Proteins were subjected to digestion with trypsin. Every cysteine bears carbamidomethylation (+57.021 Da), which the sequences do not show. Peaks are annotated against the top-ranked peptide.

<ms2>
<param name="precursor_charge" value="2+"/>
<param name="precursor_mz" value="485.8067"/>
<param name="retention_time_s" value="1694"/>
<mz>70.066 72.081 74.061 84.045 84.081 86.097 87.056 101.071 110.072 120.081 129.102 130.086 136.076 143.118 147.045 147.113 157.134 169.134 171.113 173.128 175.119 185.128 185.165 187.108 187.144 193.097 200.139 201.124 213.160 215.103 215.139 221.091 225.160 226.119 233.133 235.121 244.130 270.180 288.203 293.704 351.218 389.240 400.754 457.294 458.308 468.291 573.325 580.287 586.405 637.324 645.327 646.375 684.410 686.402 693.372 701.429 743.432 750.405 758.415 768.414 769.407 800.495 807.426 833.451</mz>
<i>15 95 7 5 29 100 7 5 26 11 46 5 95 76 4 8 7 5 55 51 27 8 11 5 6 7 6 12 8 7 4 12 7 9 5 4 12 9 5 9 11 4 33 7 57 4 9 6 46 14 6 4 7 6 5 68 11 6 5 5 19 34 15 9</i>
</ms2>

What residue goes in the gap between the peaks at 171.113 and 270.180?
It works out to 99.067, which fits valine (V) (residue mass 99.068).

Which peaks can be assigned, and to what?
175.119 (y1 +R); 288.203 (y2 +L); 458.308 (y4 +GI); 586.405 (y5 +K); 293.704 (y5++); 701.429 (y6 +D); 351.218 (y6++); 800.495 (y7 +V); 400.754 (y7++); 457.294 (y8++ +L); 171.113 (b2 +GL); 270.180 (b3 +V); 684.410 (y6-NH3); 143.118 (a2); 185.165 (int. LV-CO); 187.108 (int. VD-CO); 213.160 (int. LV); 215.103 (int. VD); 244.130 (int. DK); 72.081 (imm(V)); 84.081 (imm(K-NH3)); 86.097 (imm(L/I))

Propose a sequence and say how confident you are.
GLVDKGILR 99%
Likely co-fragmented peptide: YGITM[+15.9949]IEK [z=2] - 147.113 (y1); 221.091 (b2); 389.240 (y3); 637.324 (y5); 750.405 (y6); 807.426 (y7)